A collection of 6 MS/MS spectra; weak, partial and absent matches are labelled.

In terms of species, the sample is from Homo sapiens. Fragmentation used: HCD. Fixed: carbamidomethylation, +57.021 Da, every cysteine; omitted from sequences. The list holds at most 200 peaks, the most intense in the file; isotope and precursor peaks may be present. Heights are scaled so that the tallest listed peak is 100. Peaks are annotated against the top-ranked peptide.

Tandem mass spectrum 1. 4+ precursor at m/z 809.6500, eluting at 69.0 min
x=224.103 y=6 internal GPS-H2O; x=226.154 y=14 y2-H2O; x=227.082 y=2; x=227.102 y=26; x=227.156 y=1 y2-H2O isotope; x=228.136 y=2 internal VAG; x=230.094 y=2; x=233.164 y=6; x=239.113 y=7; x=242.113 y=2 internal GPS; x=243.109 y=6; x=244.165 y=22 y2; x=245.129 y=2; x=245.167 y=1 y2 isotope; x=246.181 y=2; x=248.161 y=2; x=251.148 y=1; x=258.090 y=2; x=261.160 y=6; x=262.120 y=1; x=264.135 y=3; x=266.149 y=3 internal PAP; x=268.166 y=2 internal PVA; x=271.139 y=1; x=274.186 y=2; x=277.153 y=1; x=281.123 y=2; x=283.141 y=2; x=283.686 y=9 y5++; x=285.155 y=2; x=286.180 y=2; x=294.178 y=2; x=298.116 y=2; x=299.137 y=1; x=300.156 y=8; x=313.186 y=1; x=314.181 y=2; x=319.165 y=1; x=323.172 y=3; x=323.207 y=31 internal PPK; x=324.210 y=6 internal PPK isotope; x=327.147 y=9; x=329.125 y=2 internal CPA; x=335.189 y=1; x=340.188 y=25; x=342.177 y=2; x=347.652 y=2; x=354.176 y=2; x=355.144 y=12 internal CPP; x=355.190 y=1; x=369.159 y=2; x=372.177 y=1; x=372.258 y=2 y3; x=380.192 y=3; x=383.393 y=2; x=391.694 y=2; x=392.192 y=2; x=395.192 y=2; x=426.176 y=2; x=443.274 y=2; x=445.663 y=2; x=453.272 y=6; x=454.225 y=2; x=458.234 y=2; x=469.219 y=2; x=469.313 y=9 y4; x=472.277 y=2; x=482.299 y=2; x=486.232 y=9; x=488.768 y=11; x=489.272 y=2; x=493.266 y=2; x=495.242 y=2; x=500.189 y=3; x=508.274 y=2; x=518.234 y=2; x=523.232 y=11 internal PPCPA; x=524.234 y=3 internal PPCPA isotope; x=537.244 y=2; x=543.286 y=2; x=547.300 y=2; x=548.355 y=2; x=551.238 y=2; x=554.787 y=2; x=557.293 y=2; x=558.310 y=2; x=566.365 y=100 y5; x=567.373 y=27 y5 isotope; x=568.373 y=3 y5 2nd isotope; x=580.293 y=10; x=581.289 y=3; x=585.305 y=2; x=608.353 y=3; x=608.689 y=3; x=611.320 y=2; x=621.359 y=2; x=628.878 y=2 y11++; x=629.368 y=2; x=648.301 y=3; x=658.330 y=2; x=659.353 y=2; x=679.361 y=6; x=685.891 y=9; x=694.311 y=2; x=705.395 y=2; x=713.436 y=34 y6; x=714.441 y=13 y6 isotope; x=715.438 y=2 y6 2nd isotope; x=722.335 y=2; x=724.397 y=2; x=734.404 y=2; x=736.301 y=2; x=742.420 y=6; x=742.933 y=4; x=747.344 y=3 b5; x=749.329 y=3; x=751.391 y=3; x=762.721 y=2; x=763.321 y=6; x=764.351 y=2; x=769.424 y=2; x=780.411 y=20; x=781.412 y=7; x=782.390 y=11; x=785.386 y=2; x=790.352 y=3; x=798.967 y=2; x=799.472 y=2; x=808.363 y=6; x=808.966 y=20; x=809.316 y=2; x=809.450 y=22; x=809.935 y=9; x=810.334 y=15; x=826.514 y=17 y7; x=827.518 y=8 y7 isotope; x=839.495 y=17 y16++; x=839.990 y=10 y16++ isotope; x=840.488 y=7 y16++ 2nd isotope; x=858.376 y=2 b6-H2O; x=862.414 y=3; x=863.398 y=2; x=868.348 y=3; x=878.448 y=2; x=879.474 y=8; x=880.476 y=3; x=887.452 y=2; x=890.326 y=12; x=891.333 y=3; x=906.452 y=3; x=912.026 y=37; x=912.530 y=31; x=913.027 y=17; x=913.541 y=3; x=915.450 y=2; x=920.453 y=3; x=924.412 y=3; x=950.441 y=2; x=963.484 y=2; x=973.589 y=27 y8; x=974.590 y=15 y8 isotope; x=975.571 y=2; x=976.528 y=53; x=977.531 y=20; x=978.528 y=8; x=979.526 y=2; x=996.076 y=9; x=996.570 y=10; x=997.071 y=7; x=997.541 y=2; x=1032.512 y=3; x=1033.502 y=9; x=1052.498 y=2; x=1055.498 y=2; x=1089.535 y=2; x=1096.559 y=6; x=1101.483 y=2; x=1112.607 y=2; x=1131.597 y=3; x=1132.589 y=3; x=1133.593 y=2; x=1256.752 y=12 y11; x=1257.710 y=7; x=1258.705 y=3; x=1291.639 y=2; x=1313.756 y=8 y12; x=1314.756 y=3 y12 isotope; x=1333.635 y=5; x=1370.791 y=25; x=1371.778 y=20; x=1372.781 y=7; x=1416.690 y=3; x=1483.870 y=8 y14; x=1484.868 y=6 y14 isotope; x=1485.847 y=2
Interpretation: [+43.0058]-RKCCVECPPCPAPPVAGPSVFLFPPKPK, highly likely, 90%
Modified residues: carbamylation on the N-terminus
Precursor error: -7.8 ppm
Matched intensity: 36%
Observed mass: 3234.571 Da

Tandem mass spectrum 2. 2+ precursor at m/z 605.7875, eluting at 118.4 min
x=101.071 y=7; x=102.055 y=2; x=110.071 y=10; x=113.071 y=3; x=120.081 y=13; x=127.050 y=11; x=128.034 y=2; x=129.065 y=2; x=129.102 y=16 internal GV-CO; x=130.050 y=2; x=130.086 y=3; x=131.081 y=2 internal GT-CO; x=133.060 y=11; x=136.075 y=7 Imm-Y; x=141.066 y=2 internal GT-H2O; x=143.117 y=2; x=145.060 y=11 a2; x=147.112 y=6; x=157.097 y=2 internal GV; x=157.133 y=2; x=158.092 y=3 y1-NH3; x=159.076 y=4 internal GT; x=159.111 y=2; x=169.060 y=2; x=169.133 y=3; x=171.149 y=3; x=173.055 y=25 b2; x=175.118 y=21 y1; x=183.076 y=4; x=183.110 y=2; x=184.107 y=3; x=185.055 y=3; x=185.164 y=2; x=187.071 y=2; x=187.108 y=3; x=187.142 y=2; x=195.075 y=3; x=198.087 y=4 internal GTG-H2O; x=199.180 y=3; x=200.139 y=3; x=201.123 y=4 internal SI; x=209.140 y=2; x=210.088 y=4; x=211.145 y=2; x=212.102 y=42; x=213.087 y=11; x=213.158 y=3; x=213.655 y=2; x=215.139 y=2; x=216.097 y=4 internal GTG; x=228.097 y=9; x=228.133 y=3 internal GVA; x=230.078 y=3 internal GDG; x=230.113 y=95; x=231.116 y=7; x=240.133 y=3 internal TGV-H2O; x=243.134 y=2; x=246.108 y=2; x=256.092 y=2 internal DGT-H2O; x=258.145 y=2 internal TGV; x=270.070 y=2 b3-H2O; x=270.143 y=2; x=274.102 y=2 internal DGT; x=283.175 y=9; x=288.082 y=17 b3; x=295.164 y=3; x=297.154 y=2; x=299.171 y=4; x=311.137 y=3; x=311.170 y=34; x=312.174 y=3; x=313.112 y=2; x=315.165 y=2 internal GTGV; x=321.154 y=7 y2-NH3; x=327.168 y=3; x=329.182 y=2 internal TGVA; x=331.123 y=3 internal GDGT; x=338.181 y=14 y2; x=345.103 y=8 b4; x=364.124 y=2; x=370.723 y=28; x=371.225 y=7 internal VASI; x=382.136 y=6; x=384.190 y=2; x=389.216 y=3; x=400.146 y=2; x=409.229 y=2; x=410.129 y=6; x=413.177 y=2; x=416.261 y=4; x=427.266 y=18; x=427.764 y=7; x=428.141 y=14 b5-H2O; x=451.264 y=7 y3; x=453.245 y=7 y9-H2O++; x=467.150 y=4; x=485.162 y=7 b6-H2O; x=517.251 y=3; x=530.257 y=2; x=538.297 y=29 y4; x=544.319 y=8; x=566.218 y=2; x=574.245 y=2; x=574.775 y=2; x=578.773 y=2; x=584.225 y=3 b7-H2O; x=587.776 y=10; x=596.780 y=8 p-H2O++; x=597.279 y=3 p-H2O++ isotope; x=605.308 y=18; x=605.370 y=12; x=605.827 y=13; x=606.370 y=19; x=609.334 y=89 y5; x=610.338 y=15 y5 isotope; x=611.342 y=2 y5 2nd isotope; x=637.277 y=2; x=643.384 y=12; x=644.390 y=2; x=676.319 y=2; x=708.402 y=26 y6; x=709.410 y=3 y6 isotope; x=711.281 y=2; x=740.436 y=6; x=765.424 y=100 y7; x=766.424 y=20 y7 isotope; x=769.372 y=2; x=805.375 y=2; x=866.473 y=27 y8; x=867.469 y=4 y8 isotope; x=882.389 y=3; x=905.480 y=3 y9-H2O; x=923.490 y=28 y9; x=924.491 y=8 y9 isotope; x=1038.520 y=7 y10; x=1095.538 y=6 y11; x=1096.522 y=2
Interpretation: N[+0.9840]GDGTGVASIYR, almost certain, 99%
Modified residues: deamidation on N1
Precursor error: -1.8 ppm
Matched intensity: 51%
Observed mass: 1209.560 Da

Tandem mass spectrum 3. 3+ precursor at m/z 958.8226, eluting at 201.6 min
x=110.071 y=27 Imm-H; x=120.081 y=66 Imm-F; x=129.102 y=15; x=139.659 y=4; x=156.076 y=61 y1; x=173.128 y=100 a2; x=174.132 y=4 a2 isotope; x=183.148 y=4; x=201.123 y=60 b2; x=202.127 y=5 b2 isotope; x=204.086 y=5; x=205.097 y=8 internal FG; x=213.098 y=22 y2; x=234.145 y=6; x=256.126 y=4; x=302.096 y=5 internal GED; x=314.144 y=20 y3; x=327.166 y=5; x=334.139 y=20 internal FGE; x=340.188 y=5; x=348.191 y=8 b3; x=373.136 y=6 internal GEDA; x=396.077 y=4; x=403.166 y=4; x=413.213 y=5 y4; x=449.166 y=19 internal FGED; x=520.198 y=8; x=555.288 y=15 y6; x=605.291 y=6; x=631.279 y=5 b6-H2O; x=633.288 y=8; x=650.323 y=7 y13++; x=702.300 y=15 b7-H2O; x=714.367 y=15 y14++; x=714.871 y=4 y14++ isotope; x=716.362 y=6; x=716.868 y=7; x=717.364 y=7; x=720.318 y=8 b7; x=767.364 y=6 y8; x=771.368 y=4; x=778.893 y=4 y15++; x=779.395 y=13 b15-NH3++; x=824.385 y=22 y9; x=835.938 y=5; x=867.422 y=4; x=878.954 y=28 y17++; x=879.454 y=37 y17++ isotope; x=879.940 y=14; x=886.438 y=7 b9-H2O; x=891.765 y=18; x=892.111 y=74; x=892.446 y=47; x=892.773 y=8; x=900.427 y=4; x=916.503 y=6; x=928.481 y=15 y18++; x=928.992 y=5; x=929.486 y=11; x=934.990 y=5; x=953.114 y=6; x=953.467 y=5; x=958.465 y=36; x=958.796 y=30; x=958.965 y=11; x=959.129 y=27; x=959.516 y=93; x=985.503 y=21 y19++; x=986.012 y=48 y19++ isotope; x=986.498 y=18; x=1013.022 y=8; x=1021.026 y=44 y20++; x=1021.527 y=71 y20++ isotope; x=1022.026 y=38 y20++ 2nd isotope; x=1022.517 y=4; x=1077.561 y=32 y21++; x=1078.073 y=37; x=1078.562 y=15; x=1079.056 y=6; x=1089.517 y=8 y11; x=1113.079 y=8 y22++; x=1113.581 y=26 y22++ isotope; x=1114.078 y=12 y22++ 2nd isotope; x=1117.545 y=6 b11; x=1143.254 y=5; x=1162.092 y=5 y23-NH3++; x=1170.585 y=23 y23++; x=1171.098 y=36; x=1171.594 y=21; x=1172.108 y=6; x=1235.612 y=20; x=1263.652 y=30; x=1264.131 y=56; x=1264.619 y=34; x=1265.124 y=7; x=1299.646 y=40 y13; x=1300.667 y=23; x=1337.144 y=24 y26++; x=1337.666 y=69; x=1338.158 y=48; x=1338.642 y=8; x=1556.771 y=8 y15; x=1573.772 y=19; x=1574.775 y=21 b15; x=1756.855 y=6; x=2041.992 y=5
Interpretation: SIFGEDALANVSIEKPIHQGPDAAVTGH isolated at M+1, highly likely, 90%
Modified residues: none
Matched intensity: 52%
Observed mass: 2873.446 Da (M+1 peak)

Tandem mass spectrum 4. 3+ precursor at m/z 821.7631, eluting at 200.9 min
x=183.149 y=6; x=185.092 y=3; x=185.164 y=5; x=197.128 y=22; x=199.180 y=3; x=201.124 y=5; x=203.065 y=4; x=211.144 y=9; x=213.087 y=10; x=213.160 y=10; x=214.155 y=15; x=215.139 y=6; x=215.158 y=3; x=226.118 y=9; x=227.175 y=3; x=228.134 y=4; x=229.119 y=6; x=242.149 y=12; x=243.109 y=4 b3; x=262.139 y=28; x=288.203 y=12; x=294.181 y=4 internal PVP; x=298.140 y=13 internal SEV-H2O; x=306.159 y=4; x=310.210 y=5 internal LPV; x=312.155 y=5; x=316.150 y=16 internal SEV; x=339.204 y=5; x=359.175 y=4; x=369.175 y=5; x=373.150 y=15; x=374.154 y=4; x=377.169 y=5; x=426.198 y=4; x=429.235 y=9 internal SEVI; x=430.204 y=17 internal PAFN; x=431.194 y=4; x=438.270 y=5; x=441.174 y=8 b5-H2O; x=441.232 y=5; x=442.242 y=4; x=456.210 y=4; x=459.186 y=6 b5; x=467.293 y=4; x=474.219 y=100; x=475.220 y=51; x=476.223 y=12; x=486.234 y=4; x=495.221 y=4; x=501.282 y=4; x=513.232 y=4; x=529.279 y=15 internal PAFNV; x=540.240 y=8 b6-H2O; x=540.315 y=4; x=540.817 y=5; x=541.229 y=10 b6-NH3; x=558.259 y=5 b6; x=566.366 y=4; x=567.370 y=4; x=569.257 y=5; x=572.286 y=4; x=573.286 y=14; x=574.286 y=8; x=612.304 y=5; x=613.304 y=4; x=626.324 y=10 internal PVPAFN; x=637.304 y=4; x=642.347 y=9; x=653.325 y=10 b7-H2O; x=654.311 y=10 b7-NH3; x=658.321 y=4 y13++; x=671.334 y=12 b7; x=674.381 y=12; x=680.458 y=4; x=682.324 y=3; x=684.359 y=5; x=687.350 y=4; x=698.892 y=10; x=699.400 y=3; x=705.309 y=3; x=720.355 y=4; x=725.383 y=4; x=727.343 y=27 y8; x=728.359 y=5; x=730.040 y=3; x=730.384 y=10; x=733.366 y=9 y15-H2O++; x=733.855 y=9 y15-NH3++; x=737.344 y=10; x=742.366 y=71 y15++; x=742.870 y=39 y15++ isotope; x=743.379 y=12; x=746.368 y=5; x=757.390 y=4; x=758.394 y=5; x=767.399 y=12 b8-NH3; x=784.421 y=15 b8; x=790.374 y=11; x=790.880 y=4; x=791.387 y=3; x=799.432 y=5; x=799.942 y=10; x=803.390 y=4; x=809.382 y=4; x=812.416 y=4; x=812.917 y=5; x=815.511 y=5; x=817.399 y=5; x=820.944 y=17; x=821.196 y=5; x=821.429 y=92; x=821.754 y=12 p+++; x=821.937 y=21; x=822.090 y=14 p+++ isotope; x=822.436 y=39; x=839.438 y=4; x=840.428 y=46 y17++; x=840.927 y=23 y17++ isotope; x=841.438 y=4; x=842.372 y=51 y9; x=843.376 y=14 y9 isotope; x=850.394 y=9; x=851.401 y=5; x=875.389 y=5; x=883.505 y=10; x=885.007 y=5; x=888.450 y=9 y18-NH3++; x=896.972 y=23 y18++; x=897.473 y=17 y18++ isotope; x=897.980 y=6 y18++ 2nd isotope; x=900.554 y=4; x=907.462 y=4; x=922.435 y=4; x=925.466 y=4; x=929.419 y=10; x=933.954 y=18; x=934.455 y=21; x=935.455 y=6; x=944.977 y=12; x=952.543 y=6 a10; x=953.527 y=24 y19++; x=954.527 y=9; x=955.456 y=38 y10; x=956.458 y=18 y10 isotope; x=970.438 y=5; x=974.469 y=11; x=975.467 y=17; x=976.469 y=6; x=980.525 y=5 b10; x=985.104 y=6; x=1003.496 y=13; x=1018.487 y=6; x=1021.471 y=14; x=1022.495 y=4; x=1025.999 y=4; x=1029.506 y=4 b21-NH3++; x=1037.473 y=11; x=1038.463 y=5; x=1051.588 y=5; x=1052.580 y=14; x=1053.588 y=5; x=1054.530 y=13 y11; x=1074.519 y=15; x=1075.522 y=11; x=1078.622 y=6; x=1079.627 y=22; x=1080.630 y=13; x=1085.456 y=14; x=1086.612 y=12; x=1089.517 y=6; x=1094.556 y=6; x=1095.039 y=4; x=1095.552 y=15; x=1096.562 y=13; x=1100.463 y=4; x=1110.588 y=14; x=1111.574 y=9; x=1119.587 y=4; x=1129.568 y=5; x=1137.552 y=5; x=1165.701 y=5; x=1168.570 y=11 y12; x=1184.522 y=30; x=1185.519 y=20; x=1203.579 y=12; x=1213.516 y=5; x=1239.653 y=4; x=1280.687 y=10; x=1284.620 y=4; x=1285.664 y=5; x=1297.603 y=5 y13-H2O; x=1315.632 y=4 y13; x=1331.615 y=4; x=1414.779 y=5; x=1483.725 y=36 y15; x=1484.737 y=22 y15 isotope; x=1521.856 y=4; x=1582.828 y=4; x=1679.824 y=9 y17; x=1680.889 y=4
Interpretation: AGNSEVILPVPAFNVIN[+0.9840]GGSHAGNK, highly likely, 85%
Modified residues: deamidation on N17
Precursor error: +4.9 ppm
Matched intensity: 35%
Observed mass: 2462.267 Da

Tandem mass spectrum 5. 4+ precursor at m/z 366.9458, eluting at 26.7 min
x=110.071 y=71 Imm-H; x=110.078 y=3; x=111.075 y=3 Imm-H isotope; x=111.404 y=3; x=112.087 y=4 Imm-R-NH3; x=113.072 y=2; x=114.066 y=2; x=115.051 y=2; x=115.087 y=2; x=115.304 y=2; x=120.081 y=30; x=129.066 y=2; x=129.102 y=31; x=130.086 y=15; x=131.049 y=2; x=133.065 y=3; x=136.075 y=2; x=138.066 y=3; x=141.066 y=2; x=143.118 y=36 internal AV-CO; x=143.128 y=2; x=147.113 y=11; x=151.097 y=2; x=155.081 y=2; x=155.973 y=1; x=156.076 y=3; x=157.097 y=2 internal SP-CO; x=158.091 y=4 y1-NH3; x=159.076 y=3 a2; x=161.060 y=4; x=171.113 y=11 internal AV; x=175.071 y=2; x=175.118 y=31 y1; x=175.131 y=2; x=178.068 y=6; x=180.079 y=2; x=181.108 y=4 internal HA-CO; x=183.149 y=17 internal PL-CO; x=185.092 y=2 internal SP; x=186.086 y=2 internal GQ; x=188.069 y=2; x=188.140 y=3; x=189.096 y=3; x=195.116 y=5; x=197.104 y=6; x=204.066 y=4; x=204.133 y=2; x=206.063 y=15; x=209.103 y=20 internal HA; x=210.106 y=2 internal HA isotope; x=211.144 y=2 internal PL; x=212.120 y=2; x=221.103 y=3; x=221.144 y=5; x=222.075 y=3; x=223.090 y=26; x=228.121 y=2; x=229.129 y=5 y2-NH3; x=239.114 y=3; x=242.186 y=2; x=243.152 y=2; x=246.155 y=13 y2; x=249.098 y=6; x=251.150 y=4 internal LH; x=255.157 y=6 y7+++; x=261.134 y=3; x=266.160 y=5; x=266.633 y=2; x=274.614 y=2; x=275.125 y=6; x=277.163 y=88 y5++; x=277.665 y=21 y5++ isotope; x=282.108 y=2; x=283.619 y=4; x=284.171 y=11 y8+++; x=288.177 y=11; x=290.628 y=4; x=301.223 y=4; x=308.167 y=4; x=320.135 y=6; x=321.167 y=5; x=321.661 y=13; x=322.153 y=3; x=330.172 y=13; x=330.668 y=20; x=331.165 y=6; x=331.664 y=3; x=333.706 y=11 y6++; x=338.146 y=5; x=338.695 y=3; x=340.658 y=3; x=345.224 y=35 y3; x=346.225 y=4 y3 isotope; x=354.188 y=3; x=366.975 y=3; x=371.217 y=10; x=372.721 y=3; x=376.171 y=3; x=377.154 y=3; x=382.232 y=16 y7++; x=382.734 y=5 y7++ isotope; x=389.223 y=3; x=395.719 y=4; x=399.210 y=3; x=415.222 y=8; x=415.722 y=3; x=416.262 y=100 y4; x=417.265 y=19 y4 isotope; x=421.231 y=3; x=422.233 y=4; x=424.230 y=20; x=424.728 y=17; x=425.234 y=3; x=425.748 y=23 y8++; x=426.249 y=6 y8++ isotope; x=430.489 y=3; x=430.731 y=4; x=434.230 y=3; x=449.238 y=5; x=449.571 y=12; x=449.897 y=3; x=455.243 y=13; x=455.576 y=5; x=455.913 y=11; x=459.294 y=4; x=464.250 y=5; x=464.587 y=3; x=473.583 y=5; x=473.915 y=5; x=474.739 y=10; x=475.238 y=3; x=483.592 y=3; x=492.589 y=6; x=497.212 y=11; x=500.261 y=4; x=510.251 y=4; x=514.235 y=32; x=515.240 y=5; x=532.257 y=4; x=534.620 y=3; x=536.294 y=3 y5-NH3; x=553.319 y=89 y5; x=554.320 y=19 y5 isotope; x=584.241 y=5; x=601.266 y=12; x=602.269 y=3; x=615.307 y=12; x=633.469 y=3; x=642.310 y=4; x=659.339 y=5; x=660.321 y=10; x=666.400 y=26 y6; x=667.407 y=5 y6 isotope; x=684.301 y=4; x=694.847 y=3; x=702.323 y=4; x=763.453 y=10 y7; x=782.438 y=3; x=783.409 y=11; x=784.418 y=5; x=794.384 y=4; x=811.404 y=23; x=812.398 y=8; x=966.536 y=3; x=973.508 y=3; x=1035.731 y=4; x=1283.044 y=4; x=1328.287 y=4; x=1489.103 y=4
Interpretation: Q[+0.9840]GKGQDSPLHAVAR, about even, 55%; else QGKGQDSPLHAVAR isolated at M+1, less likely, 25%; else QGKGQ[+0.9840]DSPLHAVAR, less likely, 10%
Observed mass: 1463.754 Da

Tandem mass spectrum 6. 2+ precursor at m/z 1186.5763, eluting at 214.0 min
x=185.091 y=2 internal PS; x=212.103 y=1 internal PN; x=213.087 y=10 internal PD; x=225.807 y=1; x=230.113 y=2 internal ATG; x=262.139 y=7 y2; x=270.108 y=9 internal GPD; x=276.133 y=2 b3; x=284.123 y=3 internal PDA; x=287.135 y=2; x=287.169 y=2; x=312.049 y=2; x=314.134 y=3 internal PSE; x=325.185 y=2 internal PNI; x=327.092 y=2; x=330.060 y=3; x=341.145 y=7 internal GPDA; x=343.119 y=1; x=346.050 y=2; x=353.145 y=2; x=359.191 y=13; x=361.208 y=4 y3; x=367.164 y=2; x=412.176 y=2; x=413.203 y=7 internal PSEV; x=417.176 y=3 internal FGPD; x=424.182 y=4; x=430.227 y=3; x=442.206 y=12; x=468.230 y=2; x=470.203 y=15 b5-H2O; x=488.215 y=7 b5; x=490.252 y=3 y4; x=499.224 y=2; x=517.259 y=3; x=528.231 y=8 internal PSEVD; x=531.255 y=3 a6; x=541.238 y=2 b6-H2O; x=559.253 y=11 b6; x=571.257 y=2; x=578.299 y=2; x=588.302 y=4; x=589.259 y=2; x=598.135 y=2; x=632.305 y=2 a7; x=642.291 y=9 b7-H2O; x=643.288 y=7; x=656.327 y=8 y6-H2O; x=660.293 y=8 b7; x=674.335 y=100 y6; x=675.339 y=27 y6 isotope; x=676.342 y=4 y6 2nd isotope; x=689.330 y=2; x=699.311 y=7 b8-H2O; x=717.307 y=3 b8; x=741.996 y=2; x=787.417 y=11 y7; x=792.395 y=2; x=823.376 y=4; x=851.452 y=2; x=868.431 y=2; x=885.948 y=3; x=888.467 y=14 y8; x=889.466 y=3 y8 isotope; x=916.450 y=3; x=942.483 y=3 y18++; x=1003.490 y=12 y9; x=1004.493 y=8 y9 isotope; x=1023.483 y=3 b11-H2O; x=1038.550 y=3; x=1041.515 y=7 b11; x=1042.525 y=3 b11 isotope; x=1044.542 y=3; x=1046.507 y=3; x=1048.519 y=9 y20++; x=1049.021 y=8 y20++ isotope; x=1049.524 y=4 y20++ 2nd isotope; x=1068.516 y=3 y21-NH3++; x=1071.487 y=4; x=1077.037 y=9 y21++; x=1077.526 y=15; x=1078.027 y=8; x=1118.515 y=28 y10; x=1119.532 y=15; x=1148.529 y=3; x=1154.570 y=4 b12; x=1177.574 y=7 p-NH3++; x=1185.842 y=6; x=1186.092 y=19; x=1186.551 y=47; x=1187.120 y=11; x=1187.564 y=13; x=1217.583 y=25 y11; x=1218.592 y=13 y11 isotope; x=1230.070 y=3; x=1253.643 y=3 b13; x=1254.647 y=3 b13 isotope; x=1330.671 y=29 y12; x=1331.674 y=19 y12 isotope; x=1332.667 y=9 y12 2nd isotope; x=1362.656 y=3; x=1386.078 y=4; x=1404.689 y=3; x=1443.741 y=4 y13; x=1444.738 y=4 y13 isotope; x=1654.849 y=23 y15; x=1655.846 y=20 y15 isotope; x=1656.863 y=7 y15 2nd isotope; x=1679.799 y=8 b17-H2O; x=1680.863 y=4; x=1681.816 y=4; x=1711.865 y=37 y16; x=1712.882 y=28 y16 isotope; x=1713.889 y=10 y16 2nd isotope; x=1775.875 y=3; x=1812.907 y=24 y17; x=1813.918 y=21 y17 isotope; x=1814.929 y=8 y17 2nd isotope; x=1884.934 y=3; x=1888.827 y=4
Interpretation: AFGPDATGPNILVDDTLPSEVDK isolated at M+1, highly likely, 90%
Modified residues: none
Matched intensity: 72%
Observed mass: 2371.138 Da (M+1 peak)